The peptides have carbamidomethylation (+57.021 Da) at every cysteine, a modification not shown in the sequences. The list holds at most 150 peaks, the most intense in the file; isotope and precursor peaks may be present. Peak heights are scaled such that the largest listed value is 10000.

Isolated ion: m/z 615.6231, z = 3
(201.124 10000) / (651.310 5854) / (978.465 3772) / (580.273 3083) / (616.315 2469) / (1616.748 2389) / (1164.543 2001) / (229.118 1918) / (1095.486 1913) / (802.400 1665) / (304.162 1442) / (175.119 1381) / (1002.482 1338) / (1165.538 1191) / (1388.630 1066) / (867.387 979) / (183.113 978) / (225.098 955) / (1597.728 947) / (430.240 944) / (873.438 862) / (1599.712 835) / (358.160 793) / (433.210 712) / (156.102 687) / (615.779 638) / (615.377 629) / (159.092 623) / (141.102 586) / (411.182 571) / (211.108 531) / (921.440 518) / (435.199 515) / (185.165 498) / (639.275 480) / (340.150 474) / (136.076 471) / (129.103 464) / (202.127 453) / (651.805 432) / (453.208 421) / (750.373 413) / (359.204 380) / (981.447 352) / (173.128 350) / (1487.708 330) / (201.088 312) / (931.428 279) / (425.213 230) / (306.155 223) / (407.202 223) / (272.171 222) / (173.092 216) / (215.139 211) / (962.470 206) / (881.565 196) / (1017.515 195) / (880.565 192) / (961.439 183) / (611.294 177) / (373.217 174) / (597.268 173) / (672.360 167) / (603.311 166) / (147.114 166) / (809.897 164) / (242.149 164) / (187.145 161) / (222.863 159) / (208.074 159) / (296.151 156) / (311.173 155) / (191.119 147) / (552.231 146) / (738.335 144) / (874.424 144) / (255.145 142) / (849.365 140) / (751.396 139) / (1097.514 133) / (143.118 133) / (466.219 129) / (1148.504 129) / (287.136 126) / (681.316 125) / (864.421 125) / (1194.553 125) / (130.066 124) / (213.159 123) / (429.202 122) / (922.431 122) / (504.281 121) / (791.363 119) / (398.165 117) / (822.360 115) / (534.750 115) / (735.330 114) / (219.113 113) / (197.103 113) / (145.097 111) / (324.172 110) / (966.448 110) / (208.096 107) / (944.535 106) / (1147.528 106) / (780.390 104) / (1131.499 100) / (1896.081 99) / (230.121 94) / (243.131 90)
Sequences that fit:
  DIEVSHWGGNVAFEER | almost certain
Modifications: none | Mass error: -0.8 ppm | Share of listed intensity explained: 63% | Protein match: Dolichyl-diphosphooligosaccharide--protein glycosyltransferase subunit 1 (SMACR_05819, A0A8S8ZKJ2) | Organism: Sordaria macrospora | Neutral mass: 1843.847 Da | Residues whose order the peaks leave open: D1-I2, S5-H6, F13-E14
Ion assignments: [(159.092, "immonium W"), (175.119, "y1"), (191.119, "int(AF-CO)"), (197.103, "int(SH-CO)"), (201.124, "a2"), (202.127, "a2 isotope"), (211.108, "b2-H2O"), (219.113, "int(AF)"), (225.098, "int(SH)"), (229.118, "b2"), (230.121, "b2 isotope"), (287.136, "y2-NH3"), (304.162, "y2"), (340.150, "b3-H2O"), (358.160, "b3"), (453.208, "int(EVSH)"), (580.273, "y4"), (651.310, "y5"), (681.316, "b6"), (750.373, "y6"), (864.421, "y7"), (921.440, "y8"), (961.439, "y9-NH3"), (978.465, "y9"), (981.447, "b9"), (1095.486, "b10"), (1147.528, "y10-NH3"), (1164.543, "y10"), (1165.538, "y10 isotope"), (1194.553, "b11"), (1388.630, "y12"), (1487.708, "y13"), (1599.712, "y14-NH3"), (1616.748, "y14")]

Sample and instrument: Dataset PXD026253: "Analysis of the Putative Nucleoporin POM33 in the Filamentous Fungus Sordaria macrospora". Organism of origin: Sordaria macrospora. Sample conditions: material: mycelium; medium: biomalt maize medium (BMM), liquid; time: 3 days growth; extract: anti-TagRFP-T pulldown, in-gel tryptic digest. Protein cleavage by trypsin. Data were collected on Q Exactive HF. The software merged each recognised isotope cluster into one peak at charge 1.